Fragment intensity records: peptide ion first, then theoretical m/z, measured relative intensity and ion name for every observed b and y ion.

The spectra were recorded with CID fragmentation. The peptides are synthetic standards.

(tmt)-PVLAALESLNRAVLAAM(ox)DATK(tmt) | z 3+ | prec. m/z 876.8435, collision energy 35
376.276 33 y(1)
426.291 17 b(2)
477.323 17 y(2)
539.375 17 b(3)
548.361 100 y(3)
610.413 33 b(4)
663.387 17 y(4)
681.450 33 b(5)
697.422 33 b(11)^2
782.475 50 b(13)^2
794.534 17 b(6)
839.017 50 b(14)^2
853.477 33 y(14)^2
910.054 33 b(16)^2
923.576 33 b(7)
974.540 17 y(16)^2
1010.608 33 b(8)
1041.085 50 b(18)^2
1045.578 17 y(18)^2
1076.604 17 b(19)^2
1102.120 33 y(19)^2
1235.687 50 y(10)
1237.735 33 b(10)

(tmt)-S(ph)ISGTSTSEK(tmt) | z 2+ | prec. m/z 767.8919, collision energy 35
376.276 100 y(1)
390.719 1 y(5)^2
397.169 31 b(1)
441.243 5 y(6)^2
469.753 3 y(7)^2
505.318 26 y(2)
510.253 7 b(2)
513.269 7 y(8)^2
569.811 16 y(9)^2
592.350 39 y(3)
597.285 14 b(3)
654.306 38 b(4)
693.398 40 y(4)
755.354 28 b(5)
780.430 40 y(5)
842.386 5 b(6)
881.478 26 y(6)
938.499 50 y(7)
943.434 9 b(7)
1025.531 62 y(8)
1030.466 3 b(8)
1138.615 57 y(9)
1159.508 39 b(9)

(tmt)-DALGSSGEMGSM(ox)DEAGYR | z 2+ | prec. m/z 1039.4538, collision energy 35
338.182 1 y(2)
345.197 34 b(1)
395.204 3 y(3)
416.234 25 b(2)
466.241 31 y(4)
501.203 7 y(9)^2
529.318 35 b(3)
586.340 19 b(4)
595.283 100 y(5)
673.372 20 b(5)
710.310 9 y(6)
760.404 12 b(6)
775.298 1 y(15)^2
817.425 9 b(7)
831.840 9 y(16)^2
857.346 3 y(7)
867.359 1 y(17)^2
944.378 5 y(8)
946.468 53 b(8)
1001.399 13 y(9)
1077.508 26 b(9)
1132.440 25 y(10)
1134.530 11 b(10)
1221.562 8 b(11)
1261.482 3 y(11)
1318.504 13 y(12)
1368.597 4 b(12)
1405.536 11 y(13)
1483.624 42 b(13)
1492.568 7 y(14)
1549.589 30 y(15)
1612.667 13 b(14)
1662.673 7 y(16)
1683.704 5 b(15)
1733.711 20 y(17)
1740.725 2 b(16)
1903.789 5 b(17)

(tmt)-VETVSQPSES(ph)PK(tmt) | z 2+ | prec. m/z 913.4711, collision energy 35
329.239 3 b(1)
376.276 23 y(1)
458.281 11 b(2)
473.328 100 y(2)
541.260 2 y(7)^2
559.329 9 b(3)
584.776 1 y(8)^2
640.327 11 y(3)
658.397 17 b(4)
745.429 12 b(5)
749.355 1 y(11)^2
769.369 2 y(4)
856.401 28 y(5)
873.488 89 b(6)
953.454 22 y(6)
970.541 2 b(7)
1057.573 4 b(8)
1168.545 12 y(8)
1186.615 14 b(9)
1267.613 4 y(9)
1353.614 3 b(10)
1368.661 3 y(10)
1450.666 3 b(11)

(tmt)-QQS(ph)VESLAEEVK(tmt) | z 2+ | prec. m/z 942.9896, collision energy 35
358.229 10 b(1)
376.276 67 y(1)
459.279 2 y(6)^2
475.344 100 y(2)
486.287 17 b(2)
502.795 4 y(7)^2
567.316 2 y(8)^2
604.387 20 y(3)
653.286 3 b(3)
700.350 5 y(10)^2
733.429 19 y(4)
752.354 3 b(4)
764.379 7 y(11)^2
804.466 34 y(5)
881.397 25 b(5)
917.551 19 y(6)
968.429 3 b(6)
1004.583 30 y(7)
1081.513 3 b(7)
1133.625 26 y(8)
1152.550 10 b(8)
1232.694 33 y(9)
1281.593 7 b(9)
1399.692 5 y(10)
1410.635 7 b(10)
1509.703 12 b(11)

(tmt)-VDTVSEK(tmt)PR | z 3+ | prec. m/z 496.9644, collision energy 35
175.119 13 y(1)
272.172 18 y(2)
315.218 34 y(3)^2
329.239 5 b(1)
379.740 2 y(4)^2
423.256 7 y(5)^2
444.266 53 b(2)
472.790 6 y(6)^2
523.314 100 y(7)^2
545.313 10 b(3)
580.827 13 y(8)^2
609.361 44 b(7)^2
629.430 3 y(3)
644.382 10 b(4)
657.887 13 b(8)^2
731.414 4 b(5)
758.472 2 y(4)
845.504 5 y(5)
860.456 14 b(6)

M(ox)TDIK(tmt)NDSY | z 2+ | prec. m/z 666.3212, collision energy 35
249.090 15 b(2)
269.113 12 y(2)
364.117 15 b(3)
384.140 2 y(3)
417.733 4 b(5)^2
474.755 5 b(6)^2
477.201 21 b(4)
484.766 4 y(6)^2
498.183 17 y(4)
532.268 46 b(7)^2
542.280 2 y(7)^2
575.784 100 b(8)^2
592.803 4 y(8)^2
834.459 37 b(5)
855.441 56 y(5)
948.502 8 b(6)
968.525 17 y(6)
1063.529 6 b(7)
1083.552 26 y(7)
1184.600 1 y(8)

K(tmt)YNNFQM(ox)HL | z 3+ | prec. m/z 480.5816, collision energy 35
261.168 3 b(2)^2
269.161 11 y(2)
272.631 4 y(4)^2
318.189 7 b(3)^2
346.165 23 y(5)^2
375.211 38 b(4)^2
403.187 59 y(6)^2
416.196 34 y(3)
448.745 100 b(5)^2
460.208 69 y(7)^2
512.774 10 b(6)^2
521.328 46 b(2)
544.255 55 y(4)
586.292 8 b(7)^2
635.371 18 b(3)
654.821 14 b(8)^2
691.323 24 y(5)
749.414 7 b(4)
805.366 15 y(6)

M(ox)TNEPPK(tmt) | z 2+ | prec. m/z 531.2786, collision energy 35
249.090 7 b(2)
363.133 3 b(3)
376.276 7 y(1)
407.237 2 y(5)^2
457.761 2 y(6)^2
473.328 11 y(2)
492.176 71 b(4)
570.381 100 y(3)
589.229 4 b(5)
686.281 1 b(6)
699.424 9 y(4)
813.467 7 y(5)

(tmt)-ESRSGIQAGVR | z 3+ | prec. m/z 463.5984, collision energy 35
175.119 22 y(1)
274.187 1 y(2)
301.677 16 b(3)^2
322.198 1 y(6)^2
331.209 23 y(3)
345.193 2 b(4)^2
350.709 4 y(7)^2
359.213 35 b(1)
373.703 5 b(5)^2
394.225 3 y(8)^2
402.246 24 y(4)
430.245 5 b(6)^2
446.245 19 b(2)
472.275 2 y(9)^2
494.275 22 b(7)^2
515.791 97 y(10)^2
529.793 10 b(8)^2
530.305 38 y(5)
558.304 100 b(9)^2
602.346 1 b(3)
607.838 84 b(10)^2
643.389 4 y(6)
689.378 1 b(4)
700.410 7 y(7)
787.442 10 y(8)
1115.601 2 b(9)

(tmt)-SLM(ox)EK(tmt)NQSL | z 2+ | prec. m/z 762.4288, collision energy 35
653.365 100 b(7)^2
696.881 33 b(8)^2
706.364 33 b(4)
818.493 33 y(5)

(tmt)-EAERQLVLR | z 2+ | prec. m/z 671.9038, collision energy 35
288.203 6 y(2)
358.200 10 b(4)^2
359.213 38 b(1)
387.271 7 y(3)
392.761 22 y(6)^2
422.230 9 b(5)^2
430.250 19 b(2)
457.283 1 y(7)^2
478.772 24 b(6)^2
492.801 82 y(8)^2
500.355 16 y(4)
528.306 57 b(7)^2
559.292 93 b(3)
584.848 100 b(8)^2
628.414 53 y(5)
715.394 18 b(4)
784.515 50 y(6)
843.452 7 b(5)
913.558 3 y(7)
956.536 9 b(6)
984.595 21 y(8)
1055.605 25 b(7)
1168.689 91 b(8)

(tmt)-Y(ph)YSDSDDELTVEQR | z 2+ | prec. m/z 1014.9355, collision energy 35
303.178 9 y(2)
432.220 11 y(3)
473.200 20 b(1)
531.289 11 y(4)
596.278 2 y(10)^2
632.336 21 y(5)
636.263 6 b(2)
653.792 3 y(11)^2
697.307 3 y(12)^2
723.295 6 b(3)
745.420 22 y(6)
778.839 6 y(13)^2
838.322 100 b(4)
874.463 82 y(7)
925.354 11 b(5)
989.490 73 y(8)
1040.381 47 b(6)
1104.517 8 y(9)
1155.408 74 b(7)
1191.549 88 y(10)
1284.451 20 b(8)
1306.576 5 y(11)
1393.608 12 y(12)
1397.535 15 b(9)
1498.582 2 b(10)
1556.671 15 y(13)
1597.651 3 b(11)
1726.693 13 b(12)
1854.752 9 b(13)

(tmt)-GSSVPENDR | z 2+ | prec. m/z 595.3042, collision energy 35
175.119 24 y(1)
287.192 5 b(1)
290.146 3 y(2)
374.224 8 b(2)
404.189 42 y(3)
461.256 25 b(3)
533.231 7 y(4)
560.324 100 b(4)
630.284 34 y(5)
657.377 2 b(5)
729.353 7 y(6)
786.419 56 b(6)
816.385 12 y(7)
900.462 7 b(7)
903.417 7 y(8)
1015.489 89 b(8)